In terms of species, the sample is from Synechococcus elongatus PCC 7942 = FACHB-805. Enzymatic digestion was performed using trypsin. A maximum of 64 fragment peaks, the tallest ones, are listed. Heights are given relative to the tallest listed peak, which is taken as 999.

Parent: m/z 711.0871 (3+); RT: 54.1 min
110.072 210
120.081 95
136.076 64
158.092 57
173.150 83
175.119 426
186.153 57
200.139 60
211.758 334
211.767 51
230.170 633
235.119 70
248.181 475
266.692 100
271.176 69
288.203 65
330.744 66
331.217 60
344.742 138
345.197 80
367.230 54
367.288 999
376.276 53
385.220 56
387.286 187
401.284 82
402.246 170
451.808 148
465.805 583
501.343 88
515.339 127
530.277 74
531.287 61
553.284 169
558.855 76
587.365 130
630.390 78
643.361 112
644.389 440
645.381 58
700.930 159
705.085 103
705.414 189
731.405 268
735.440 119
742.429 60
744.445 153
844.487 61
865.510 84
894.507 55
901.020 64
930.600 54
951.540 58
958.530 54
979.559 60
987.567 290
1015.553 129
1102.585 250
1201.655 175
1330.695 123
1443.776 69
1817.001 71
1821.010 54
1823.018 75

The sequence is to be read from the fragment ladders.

The 3+ precursor at m/z 711.0871 corresponds to a neutral mass of 2130.239 Da.

y ions in order from the C-terminus, measured from water plus a proton (19.018):
y1 175.119: +156.101 = R
y2 288.203: +113.084 = L/I
y3 402.246: +114.043 = N
y4 531.287: +129.041 = E
y6 731.405: +200.118 = possibly L/I + S, or T + V
y7 844.487: +113.082 = L/I
y8 958.530: +114.043 = N
y9 1015.553: +57.023 = G
y10 1102.585: +87.032 = S
y11 1201.655: +99.070 = V
y12 1330.695: +129.040 = E
y13 1443.776: +113.081 = L/I
Step from the last y ion to MH+: 687.47 = possibly K(+229.16) + T, after taking off the terminal +229.16

The b series is read from the N-terminus and starts from a proton (1.007):
b1 331.217: +330.210 = T with the terminal +229.16
b? 930.600: +599.383 = a gap that this step does not resolve

From b 331.217, y 1443.776 and the neutral mass: 357.26 = K(+229.16)

Result: (+229.16)-TK(+229.16)LEVSGNL(200.118 Da)ENLR, incomplete where a mass is shown. Leu and Ile weigh the same, so both are written L.

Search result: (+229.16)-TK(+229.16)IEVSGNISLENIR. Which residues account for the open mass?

- SL: calculated 200.116, observed 200.118
Whole peptide: calculated 2130.241 Da, measured 2130.239.

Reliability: 99%
Annotated peaks: 158.092 y(1)-NH3, 175.119 y(1), 230.170 intact tag, 271.176 y(2)-NH3, 288.203 y(2), 331.217 b(1), 344.742 b(2)++, 385.220 y(3)-NH3, 401.284 b(3)++, 402.246 y(3), 465.805 b(4)++, 515.339 b(5)++, 531.287 y(4), 558.855 b(6)++, 587.365 b(7)++, 644.389 b(8)++, 700.930 b(9)++, 705.085 precursor-H2O+++, 705.414 precursor-NH3+++, 731.405 y(6), 735.440 b(10)-H2O++, 744.445 b(10)++, 844.487 y(7), 865.510 b(12)++, 901.020 y(14)++, 930.600 b(4), 958.530 y(8), 1015.553 y(9), 1102.585 y(10), 1201.655 y(11), 1330.695 y(12), 1443.776 y(13)